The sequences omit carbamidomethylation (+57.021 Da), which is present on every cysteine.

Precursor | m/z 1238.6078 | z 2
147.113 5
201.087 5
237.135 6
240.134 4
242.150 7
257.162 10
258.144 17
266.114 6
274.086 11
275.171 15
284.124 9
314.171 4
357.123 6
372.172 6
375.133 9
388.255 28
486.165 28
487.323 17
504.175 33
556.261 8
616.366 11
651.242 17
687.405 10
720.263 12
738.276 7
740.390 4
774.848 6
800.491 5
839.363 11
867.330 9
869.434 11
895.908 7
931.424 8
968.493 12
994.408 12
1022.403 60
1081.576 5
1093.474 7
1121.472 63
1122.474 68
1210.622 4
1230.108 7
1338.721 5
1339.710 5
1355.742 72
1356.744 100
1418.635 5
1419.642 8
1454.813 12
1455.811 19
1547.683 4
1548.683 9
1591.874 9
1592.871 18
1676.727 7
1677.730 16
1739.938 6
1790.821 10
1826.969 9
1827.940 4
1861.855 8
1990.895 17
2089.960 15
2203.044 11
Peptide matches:
  (ac)-ACTEFSFHVPSLEELAEVLQK (confidence 99%)
PTMs: acetylation on the N-terminus; Mass error: +0.8 ppm; Share of listed intensity explained: 76%; Cleavages seen: 17 of 20; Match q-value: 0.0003; Observed mass: 2475.201 Da
Annotated peaks: [(1356.744, "y12 isotope"), (1355.742, "y12"), (1122.474, "b9 isotope"), (1121.472, "b9"), (1022.403, "b8"), (504.175, "b4"), (486.165, "b4-H2O"), (388.255, "y3"), (1455.811, "y13 isotope"), (258.144, "y2-NH3"), (487.323, "y4"), (651.242, "b5"), (275.171, "y2"), (1454.813, "y13"), (720.263, "b6-H2O"), (994.408, "a8"), (616.366, "y5"), (274.086, "b2"), (257.162, "y2-H2O"), (687.405, "y6"), (1591.874, "y14"), (375.133, "b3"), (867.330, "b7-H2O"), (1419.642, "b12 isotope"), (556.261, "PSLEE internal"), (1093.474, "a9"), (242.150, "LQ internal"), (738.276, "b6"), (1676.727, "b14"), (357.123, "b3-H2O"), (237.135, "HV internal"), (147.113, "y1"), (1338.721, "y12-NH3"), (1418.635, "b12"), (800.491, "y7"), (201.087, "AE internal"), (1547.683, "b13"), (314.171, "ELA internal")]

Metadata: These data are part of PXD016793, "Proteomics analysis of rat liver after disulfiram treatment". Organism of origin: Rattus norvegicus. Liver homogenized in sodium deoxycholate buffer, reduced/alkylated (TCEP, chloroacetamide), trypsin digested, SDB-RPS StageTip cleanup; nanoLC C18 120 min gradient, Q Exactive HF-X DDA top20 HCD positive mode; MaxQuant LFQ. Sample conditions: strain: Sprague-Dawley; material: liver; treatment: none (standard diet alone); dose: 0 mg/kg body weight; medium: standard diet; time: 12 weeks. Digestion enzyme: trypsin. Method used for fragmentation: HCD.